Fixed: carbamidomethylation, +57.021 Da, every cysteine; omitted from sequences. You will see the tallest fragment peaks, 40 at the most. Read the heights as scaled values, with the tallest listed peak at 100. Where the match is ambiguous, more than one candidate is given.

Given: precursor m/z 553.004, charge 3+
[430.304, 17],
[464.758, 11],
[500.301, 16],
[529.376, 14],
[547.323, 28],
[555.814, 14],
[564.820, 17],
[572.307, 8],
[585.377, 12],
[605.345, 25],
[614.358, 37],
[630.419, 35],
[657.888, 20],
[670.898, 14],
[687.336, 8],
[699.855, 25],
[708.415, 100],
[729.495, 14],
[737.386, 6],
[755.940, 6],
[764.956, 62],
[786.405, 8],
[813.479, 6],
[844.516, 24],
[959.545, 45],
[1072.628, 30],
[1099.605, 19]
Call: KLTGGKLDDVTVIVAK
Probability: 0.99
Theoretical neutral mass: 1655.9822 Da
Bond coverage: 12 of 15
Explained peaks: 430.304 -> y4+; 464.758 -> b9++; 529.376 -> y5+; 547.323 -> prec-NH3+++; 555.814 -> b11-H2O++; 564.820 -> b11++; 585.377 -> b6+; 605.345 -> b12-H2O++; 614.358 -> b12++; 630.419 -> y6+; 657.888 -> y13++; 670.898 -> b13++; 708.415 -> y14++; 729.495 -> y7+; 755.940 -> b15++; 764.956 -> y15++; 813.479 -> b8+; 844.516 -> y8+; 959.545 -> y9+; 1072.628 -> y10+

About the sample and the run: The biological material was derived from Arabidopsis thaliana. Experimental condition: strain: Col-0; time: 2.5 weeks growth; medium: soil, 16 hour photoperiod. Proteolysis: trypsin. Spectrometer: Q Exactive.